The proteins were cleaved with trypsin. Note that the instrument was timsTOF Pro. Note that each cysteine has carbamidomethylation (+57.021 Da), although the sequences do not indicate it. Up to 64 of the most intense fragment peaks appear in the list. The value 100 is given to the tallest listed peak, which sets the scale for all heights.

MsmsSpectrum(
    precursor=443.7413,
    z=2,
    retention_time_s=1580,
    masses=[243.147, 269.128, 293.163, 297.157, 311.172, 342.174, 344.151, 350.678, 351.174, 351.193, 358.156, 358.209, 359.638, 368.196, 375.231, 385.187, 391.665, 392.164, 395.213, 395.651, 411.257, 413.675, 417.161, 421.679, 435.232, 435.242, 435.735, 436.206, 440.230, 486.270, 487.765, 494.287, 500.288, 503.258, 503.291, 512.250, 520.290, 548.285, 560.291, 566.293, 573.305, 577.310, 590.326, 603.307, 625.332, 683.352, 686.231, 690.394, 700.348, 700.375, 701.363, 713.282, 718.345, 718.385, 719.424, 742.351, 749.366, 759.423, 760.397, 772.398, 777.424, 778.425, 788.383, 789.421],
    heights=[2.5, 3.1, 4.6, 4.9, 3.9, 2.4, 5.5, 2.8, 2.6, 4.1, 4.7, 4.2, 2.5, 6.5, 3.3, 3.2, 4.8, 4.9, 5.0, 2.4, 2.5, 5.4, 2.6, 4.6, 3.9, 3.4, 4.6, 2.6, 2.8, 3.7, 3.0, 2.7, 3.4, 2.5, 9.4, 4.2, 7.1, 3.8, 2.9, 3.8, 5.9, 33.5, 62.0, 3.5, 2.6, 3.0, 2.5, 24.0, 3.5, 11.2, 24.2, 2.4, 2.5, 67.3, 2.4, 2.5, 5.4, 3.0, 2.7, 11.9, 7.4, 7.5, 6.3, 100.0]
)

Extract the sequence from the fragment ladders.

Precursor: m/z 443.7413; charge: 2+; neutral mass: 885.468 Da.

From the C-terminus, the y series, with water plus one proton (19.018) as its origin:
y ion 375.231: +356.213 = a stretch that the mass alone does not identify
y ion 503.291: +128.060 = Q
y ion 590.326: +87.035 = S
y ion 718.385: +128.059 = Q
y ion 789.421: +71.036 = A
Subtract the last y ion from the whole peptide (MH+): 97.05 = P

From a start of one proton (1.007), the b ions read from the N-terminal end:
b ion 297.157: +296.150 = a stretch that the mass alone does not identify
b ion 512.250: +215.093 = a gap that may be N + T, or Q + S (this step gives no order)
b ion 625.332: +113.082 = L/I
Gap between the last b ion and the whole peptide (MH+, less water): 243.13 = a gap that may be D + K, or R + S (this step gives no order)

Result: PAQSQL(243.13 Da), incomplete where a mass is shown. Leu and Ile weigh the same, so both are written L.

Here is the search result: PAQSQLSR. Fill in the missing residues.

243.13 = SR (calculated 243.133)
Whole peptide: calculated 885.467 Da, measured 885.468.

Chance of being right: 0.99
Fragment matches: y4-H2O(2+) (243.147), b3 (297.157), y3-NH3 (358.209), y3 (375.231), y7(2+) (395.213), precursor-NH3(2+) (435.232), y4-NH3 (486.270), y4 (503.291), b5 (512.250), y5-NH3 (573.305), y5 (590.326), b6 (625.332), y6-H2O (700.375), y6-NH3 (701.363), y6 (718.385), y7-NH3 (772.398), y7 (789.421)